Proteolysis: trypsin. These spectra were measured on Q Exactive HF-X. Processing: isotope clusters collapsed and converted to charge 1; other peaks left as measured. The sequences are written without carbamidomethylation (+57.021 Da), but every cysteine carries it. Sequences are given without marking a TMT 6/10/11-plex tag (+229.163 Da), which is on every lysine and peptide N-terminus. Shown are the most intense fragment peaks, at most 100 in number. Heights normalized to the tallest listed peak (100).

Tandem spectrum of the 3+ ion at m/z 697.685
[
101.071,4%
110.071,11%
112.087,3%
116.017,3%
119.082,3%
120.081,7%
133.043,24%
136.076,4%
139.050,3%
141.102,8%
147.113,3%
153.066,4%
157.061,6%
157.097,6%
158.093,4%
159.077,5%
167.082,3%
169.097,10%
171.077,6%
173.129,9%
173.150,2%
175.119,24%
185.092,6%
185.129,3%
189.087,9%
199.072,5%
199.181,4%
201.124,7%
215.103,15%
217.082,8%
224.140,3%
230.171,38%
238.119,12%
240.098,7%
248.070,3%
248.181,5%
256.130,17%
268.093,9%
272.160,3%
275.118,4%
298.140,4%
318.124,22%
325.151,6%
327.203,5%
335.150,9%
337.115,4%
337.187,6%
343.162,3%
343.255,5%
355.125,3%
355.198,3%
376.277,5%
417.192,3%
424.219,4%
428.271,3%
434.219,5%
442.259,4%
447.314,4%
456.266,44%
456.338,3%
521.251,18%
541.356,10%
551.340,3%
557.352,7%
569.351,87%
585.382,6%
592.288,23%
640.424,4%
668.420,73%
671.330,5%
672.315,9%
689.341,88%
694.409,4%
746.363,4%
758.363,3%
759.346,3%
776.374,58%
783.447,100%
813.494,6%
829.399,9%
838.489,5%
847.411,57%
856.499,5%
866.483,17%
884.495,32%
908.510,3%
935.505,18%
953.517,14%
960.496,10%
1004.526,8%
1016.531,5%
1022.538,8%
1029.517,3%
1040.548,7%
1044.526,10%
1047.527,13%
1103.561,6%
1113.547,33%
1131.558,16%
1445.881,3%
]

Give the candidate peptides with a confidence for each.
PEIVDTCSLASPASVCR
Chance of being right: 0.99
Runners-up: none in contention

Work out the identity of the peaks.
112.087 -> Imm-R-NH3; 133.043 -> Imm-C(cam); 141.102 -> PA-CO internal; 157.097 -> SP-CO internal; 158.093 -> y1-NH3; 159.077 -> AS internal; 167.082 -> SP-H2O internal; 169.097 -> PA internal; 173.129 -> SL-CO internal; 175.119 -> y1; 185.092 -> SP internal; 185.129 -> LA internal; 189.087 -> DT-CO internal; 199.072 -> DT-H2O internal; 201.124 -> SL internal; 215.103 -> VD internal; 217.082 -> DT internal; 230.171 -> intact tag; 238.119 -> ASP-H2O internal; 248.070 -> CS internal; 256.130 -> ASP internal; 272.160 -> SLA internal; 318.124 -> y2-NH3; 335.150 -> y2; 343.162 -> SPAS internal; 355.198 -> PASV internal; 417.192 -> y3-NH3; 428.271 -> a2; 434.219 -> y3; 456.266 -> b2; 521.251 -> y4; 541.356 -> a3; 551.340 -> b3-H2O; 569.351 -> b3; 592.288 -> y5; 640.424 -> a4; 668.420 -> b4; 671.330 -> y6-H2O; 672.315 -> y6-NH3; 689.341 -> y6; 758.363 -> y7-H2O; 759.346 -> y7-NH3; 776.374 -> y7; 783.447 -> b5; 829.399 -> y8-H2O; 847.411 -> y8; 856.499 -> a6; 866.483 -> b6-H2O; 884.495 -> b6; 960.496 -> y9; 1016.531 -> a7; 1029.517 -> y10-H2O; 1044.526 -> b7; 1047.527 -> y10; 1103.561 -> a8; 1113.547 -> b8-H2O; 1131.558 -> b8